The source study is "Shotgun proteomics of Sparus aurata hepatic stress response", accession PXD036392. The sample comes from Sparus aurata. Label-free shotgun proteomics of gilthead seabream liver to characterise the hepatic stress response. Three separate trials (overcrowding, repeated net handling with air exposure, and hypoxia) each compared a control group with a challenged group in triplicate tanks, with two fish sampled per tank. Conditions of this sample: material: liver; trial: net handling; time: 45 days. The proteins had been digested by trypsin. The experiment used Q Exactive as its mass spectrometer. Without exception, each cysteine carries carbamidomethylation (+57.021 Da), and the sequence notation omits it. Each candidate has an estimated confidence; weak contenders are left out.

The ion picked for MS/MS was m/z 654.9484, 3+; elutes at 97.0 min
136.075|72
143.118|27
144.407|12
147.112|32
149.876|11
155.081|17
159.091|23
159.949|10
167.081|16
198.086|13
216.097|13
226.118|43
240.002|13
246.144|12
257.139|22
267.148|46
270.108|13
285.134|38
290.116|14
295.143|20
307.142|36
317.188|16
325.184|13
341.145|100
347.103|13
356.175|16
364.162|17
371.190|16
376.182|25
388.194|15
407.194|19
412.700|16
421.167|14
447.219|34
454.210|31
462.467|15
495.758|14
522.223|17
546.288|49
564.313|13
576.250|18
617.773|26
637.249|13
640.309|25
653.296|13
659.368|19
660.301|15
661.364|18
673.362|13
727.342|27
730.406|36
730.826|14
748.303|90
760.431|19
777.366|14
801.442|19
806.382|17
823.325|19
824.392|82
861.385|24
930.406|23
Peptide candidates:
1) FFSEGCAPGADPSSVFCK - 90%
Precursor error: -2.8 ppm
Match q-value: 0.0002
Fragment assignments: 147.112 = y1 | 307.142 = y2 | 454.210 = y3 | 640.309 = y5 | 727.342 = y6 | 824.392 = y7 | 412.700 = y7^2+ | 295.143 = b2 | 290.116 = y2-17 | 806.382 = y7-18 | 364.162 = b3-18 | 267.148 = a2 | 226.118 = internal-APG | 341.145 = internal-PGAD | 347.103 = internal-EGC | 371.190 = internal-PSSV | 421.167 = internal-FSEG